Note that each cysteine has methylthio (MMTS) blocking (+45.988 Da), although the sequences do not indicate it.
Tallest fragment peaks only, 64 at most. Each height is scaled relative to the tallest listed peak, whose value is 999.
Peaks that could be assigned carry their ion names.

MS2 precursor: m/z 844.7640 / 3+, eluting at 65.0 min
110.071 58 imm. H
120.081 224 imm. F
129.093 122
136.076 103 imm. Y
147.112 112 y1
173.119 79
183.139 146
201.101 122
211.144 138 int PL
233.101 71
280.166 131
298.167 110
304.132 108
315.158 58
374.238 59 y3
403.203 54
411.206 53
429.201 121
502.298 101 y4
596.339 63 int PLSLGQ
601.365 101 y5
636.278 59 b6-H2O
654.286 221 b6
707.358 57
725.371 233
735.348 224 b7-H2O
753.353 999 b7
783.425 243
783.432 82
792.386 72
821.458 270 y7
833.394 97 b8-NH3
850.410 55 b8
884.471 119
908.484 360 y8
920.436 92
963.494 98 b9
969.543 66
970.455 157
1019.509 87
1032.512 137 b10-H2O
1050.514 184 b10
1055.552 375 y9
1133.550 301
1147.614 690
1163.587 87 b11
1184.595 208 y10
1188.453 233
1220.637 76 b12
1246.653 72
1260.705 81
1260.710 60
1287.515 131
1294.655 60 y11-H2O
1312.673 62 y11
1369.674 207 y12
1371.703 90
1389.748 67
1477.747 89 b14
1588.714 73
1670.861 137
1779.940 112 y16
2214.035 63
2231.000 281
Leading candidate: THTQDAVPLSLGQEFSGYVQQVK (prob. 99%)
Modifications: none | Elemental formula: C112H174N30O37 | Calculated mass: 2531.2656 Da | Precursor error: +1.8 ppm | Intensity explained: 51% | Bond coverage: 15 of 22 | Observed mass: 2531.270 Da

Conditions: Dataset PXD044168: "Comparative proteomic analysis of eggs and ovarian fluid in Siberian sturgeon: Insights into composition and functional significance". The material is from Acipenser baerii. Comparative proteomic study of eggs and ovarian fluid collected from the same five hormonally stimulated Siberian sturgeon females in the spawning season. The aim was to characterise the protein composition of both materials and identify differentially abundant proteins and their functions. The peptides come from proteins digested with trypsin. Spectra were acquired on Orbitrap Exploris 480.